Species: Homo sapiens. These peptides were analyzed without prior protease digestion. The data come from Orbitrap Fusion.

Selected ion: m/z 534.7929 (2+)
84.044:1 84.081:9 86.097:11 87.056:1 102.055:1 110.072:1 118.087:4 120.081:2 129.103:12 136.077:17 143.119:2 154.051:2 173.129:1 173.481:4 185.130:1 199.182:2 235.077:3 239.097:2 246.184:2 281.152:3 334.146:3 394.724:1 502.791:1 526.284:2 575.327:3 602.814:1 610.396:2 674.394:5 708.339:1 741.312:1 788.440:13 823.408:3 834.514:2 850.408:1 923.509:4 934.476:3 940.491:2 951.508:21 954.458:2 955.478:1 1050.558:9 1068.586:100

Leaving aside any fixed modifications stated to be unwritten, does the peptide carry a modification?
Yep: oxidation on M2.

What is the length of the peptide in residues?
9 residues long.

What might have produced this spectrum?
1) SM[Oxidation]VKIVNYV | 99%

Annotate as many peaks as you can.
1068.586 prec
951.508 b8
136.077 imm. Y
788.440 b7
86.097 imm. L/I
84.081 imm. K-NH3
674.394 b6
923.509 a8
118.087 y1
934.476 b8-NH3
235.077 b2
281.152 y2
334.146 b3
575.327 b5
834.514 y7
526.284 prec-NH3++
610.396 b6-CH4SO
394.724 b7++
87.056 imm. N